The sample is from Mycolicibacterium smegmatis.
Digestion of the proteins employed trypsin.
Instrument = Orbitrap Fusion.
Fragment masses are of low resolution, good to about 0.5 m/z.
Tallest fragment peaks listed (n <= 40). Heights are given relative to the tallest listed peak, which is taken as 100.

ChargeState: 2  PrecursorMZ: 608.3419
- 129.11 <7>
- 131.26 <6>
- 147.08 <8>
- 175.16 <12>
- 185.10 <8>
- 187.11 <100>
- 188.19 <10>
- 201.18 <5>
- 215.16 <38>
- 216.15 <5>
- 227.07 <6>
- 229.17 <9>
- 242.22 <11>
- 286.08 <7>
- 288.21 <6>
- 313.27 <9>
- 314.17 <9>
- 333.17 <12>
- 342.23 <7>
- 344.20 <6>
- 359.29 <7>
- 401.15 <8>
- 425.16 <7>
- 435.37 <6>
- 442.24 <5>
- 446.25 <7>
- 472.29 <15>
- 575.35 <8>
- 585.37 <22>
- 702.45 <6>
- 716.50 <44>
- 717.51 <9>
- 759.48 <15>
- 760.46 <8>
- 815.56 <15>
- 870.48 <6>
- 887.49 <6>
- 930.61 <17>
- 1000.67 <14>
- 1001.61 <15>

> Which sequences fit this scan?
GDLDVMIIALR - high, 99%

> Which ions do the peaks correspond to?
175.16 y1
286.08 b3
288.21 y2
342.23 y3-17
359.29 y3
401.15 b4
472.29 y4
585.37 y5
716.50 y6
717.51 y6 isotope
815.56 y7
930.61 y8

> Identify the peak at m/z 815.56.
The peak at m/z 815.56 is y7: the last 7 residues (VMIIALR), charge 1+.

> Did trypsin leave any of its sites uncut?
There are none.